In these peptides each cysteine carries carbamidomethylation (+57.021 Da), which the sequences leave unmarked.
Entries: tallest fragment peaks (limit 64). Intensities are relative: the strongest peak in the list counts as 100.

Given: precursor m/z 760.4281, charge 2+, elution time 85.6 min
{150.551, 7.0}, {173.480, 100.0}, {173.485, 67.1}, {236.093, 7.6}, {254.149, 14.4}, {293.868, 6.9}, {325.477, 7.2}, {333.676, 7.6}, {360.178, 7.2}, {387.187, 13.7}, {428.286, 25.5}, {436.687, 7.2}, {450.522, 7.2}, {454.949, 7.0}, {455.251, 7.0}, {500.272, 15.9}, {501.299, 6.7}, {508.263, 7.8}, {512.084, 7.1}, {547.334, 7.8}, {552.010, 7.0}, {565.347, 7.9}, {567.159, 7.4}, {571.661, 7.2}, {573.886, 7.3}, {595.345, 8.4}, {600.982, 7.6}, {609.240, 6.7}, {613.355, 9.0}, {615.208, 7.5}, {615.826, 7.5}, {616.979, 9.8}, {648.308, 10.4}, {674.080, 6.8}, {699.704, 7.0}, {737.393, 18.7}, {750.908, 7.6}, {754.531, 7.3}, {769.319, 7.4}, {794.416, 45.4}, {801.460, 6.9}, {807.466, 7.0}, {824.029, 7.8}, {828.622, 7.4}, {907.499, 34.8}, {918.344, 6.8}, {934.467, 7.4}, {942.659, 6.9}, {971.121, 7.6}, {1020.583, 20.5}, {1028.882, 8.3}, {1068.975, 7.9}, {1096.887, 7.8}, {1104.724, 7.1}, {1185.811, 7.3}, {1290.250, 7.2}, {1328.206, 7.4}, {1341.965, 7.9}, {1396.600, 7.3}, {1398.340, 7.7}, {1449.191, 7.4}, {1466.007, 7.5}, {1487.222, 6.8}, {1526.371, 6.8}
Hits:
#1 ATVDLLLGGDHPAIK	99%
Mods: none
Monoisotopic mass: 1518.8406 Da
Explained intensity: 28%
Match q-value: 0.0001
Taxon: Chlamydomonas reinhardtii
Neutral mass: 1518.842 Da
Stretches of unproven order: A1-D4, G9-D10, P12-K15
Fragment assignments: b_3-H2O 254.149; b_4 387.187; y_4 428.286; b_5 500.272; y_5 565.347; b_6-H2O 595.345; b_6 613.355; y_7 737.393; y_8 794.416; y_9 907.499; y_10 1020.583

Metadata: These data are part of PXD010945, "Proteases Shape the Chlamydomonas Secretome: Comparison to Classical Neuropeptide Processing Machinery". Source organism: Chlamydomonas reinhardtii. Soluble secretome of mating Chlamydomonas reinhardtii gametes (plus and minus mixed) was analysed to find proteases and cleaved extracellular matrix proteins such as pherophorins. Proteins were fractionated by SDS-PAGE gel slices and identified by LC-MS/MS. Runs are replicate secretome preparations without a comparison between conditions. Conditions of this sample: material: soluble secretome of mating gametes; extract: SDS-PAGE gel slice, tryptic digest. Cleavage enzyme: trypsin. Precursors were fragmented using HCD; instrument: Orbitrap Fusion.